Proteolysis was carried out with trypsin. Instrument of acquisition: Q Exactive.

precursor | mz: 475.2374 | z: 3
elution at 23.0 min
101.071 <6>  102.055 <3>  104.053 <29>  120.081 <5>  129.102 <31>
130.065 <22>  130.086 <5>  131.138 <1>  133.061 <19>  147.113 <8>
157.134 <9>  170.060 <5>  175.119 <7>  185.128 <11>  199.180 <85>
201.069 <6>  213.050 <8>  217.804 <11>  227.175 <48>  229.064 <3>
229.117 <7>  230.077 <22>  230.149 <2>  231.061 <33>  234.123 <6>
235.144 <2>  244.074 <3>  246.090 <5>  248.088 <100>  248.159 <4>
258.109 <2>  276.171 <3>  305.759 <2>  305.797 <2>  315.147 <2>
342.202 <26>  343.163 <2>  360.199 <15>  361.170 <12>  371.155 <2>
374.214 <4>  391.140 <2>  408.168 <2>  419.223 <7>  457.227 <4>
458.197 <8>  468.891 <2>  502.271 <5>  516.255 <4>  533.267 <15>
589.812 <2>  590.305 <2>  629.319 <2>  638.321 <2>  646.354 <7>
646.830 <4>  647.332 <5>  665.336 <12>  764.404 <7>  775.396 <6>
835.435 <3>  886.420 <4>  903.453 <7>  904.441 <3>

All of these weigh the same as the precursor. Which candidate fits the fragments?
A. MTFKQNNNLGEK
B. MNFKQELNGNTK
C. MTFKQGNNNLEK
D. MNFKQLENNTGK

Option: B; peptide: MNFKQELNGNTK.

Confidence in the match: high
Explained peaks: y1 at 147.113 | y2 at 248.159 | y4 at 419.223 | y5 at 533.267 | y6 at 646.354 | y7 at 775.396 | y8 at 903.453 | y10++ at 589.812 | y11++ at 646.830 | b2 at 246.090 | y1-H2O at 129.102 | y1-NH3 at 130.086 | y2-H2O at 230.149 | y6-NH3 at 629.319 | y8-NH3 at 886.420 | y11-NH3++ at 638.321 | b2-NH3 at 229.064 | imm Q at 101.071 | imm E at 102.055 | imm M at 104.053 | imm F at 120.081 | y11++ M+1 at 647.332
Looks chimeric with: LAVYQAGAR/2 at m/z 474.77, with y1 at 175.119 | b2 at 185.128 | y4 at 374.214 | y5 at 502.271 | y6 at 665.336 | y7 at 764.404 | y8 at 835.435